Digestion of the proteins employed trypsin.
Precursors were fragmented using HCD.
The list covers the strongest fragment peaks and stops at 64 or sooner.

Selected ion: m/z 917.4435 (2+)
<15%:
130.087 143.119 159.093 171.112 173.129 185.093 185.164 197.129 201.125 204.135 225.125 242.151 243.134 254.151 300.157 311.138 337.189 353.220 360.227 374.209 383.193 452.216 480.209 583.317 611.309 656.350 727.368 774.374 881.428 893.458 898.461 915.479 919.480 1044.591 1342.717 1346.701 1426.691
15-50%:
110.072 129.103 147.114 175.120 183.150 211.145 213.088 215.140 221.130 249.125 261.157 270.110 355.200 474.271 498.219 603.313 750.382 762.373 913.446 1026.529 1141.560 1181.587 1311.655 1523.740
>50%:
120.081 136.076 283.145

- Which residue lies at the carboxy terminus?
  Lysine, written K.

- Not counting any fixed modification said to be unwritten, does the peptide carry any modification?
  No, nothing to report.

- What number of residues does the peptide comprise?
  The peptide is 16 residues long.

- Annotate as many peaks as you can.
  {"imm F": 120.081, "y1-H2O": 129.103, "y1-NH3": 130.087, "imm Y": 136.076, "internal GI-CO": 143.119, "y1": 147.114, "internal GI": 171.112, "internal PD-CO": 185.093, "y2": 204.135, "internal PD": 213.088, "y3": 261.157, "internal PDG": 270.110, "a2": 283.145, "b2": 311.138, "y4": 360.227, "internal PDGI": 383.193, "y5": 474.271, "internal PDGID": 498.219, "y6": 603.313, "internal PDGIDI": 611.309, "y7": 750.382, "y14++": 762.373, "y8": 913.446, "y9": 1026.529, "y10": 1141.560, "y12": 1311.655, "y13": 1426.691, "y14": 1523.740}

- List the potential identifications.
  YFPDGIDIYFENVGGK
Est. probability: 90%

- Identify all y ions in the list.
  y1, y2, y3, y4, y5, y6, y7, y8, y9, y10, y12, y13 and y14.

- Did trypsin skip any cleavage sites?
  Missed sites: 0.

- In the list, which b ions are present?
  b2.